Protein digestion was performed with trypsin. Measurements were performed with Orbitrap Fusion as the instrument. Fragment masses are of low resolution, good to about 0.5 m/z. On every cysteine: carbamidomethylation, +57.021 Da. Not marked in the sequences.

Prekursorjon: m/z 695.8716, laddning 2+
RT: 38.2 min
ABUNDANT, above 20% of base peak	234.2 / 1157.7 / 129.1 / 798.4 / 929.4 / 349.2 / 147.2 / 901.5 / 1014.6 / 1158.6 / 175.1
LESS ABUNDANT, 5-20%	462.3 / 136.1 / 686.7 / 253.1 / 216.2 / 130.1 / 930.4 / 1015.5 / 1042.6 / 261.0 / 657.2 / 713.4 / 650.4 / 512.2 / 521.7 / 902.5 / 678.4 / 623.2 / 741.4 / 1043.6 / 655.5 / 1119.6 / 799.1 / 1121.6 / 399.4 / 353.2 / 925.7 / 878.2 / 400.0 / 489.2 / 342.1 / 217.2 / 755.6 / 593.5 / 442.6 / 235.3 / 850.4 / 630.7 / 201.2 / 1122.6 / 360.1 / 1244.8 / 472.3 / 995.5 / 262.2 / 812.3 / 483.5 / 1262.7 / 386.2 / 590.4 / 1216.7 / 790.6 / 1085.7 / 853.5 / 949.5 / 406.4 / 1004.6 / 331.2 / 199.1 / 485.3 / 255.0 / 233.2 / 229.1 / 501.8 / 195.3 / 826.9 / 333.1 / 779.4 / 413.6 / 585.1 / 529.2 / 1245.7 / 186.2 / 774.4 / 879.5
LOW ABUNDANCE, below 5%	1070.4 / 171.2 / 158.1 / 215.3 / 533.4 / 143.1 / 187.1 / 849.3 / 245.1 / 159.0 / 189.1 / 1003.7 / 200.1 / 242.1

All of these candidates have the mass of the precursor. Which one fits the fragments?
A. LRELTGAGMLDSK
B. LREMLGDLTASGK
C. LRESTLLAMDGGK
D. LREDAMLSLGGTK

A (LRELTGAGMLDSK).

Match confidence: secure
Peaks accounted for: y1-H2O 129.1, y1 147.2, y2-H2O 216.2, y2 234.2, b2-NH3 253.1, y3-H2O 331.2, y3 349.2, b3 399.4, y4 462.3, b4 512.2, y6 650.4, precursor-H2O²⁺ 686.7, b7 741.4, b8 798.4, y9 879.5, a9 901.5, b9 929.4, b9 isotope 930.4, a10 1014.6, b10 1042.6, b10 isotope 1043.6, y11 1121.6, y11 isotope 1122.6, b11 1157.7, b11 isotope 1158.6, a12 1216.7